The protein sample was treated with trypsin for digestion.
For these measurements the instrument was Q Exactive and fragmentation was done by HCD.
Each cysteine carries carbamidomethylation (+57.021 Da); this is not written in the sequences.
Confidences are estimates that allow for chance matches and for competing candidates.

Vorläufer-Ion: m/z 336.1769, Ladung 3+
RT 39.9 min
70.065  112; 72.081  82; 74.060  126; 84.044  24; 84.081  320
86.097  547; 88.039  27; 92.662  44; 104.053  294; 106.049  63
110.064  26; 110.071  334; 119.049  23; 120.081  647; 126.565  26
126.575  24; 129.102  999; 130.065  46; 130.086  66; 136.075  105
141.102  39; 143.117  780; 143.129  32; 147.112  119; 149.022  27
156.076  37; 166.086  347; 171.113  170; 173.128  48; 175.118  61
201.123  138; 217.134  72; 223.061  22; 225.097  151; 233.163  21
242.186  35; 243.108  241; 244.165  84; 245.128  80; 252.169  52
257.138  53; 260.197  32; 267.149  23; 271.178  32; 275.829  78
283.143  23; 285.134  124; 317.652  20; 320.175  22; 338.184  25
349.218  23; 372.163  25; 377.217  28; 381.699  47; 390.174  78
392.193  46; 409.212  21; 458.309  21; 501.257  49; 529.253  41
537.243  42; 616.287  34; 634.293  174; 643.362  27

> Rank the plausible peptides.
{"MIKPFFHS": "almost certain"}

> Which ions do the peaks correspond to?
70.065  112 P immonium; 72.081  82 none; 74.060  126 none; 84.044  24 none; 84.081  320 K-NH3 immonium
86.097  547 L/I immonium; 88.039  27 y1-H2O; 92.662  44 none; 104.053  294 M immonium; 106.049  63 y1
110.064  26 none; 110.071  334 H immonium; 119.049  23 none; 120.081  647 F immonium; 126.565  26 none
126.575  24 none; 129.102  999 none; 130.065  46 none; 130.086  66 none; 136.075  105 none
141.102  39 none; 143.117  780 none; 143.129  32 none; 147.112  119 none; 149.022  27 none
156.076  37 none; 166.086  347 none; 171.113  170 none; 173.128  48 none; 175.118  61 none
201.123  138 none; 217.134  72 a2; 223.061  22 none; 225.097  151 y2-H2O; 233.163  21 none
242.186  35 none; 243.108  241 y2; 244.165  84 none; 245.128  80 b2; 252.169  52 none
257.138  53 none; 260.197  32 none; 267.149  23 none; 271.178  32 none; 275.829  78 none
283.143  23 none; 285.134  124 none; 317.652  20 y5^2; 320.175  22 none; 338.184  25 none
349.218  23 none; 372.163  25 y3-H2O; 377.217  28 none; 381.699  47 y6^2; 390.174  78 y3
392.193  46 int PFF; 409.212  21 none; 458.309  21 none; 501.257  49 none; 529.253  41 int PFFH
537.243  42 y4; 616.287  34 y5-H2O; 634.293  174 y5; 643.362  27 none

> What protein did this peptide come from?
Thioredoxin (TXN, P10599), residues 37 to 44.

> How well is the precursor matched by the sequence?
Referenced to the computed m/z of 336.1775, the error is -1.7 ppm.

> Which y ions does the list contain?
y1, y2, y3, y4, y5 and y6.

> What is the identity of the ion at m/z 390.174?
Assignment for m/z 390.174: y3, i.e. the last 3 residues (FHS), charge 1+.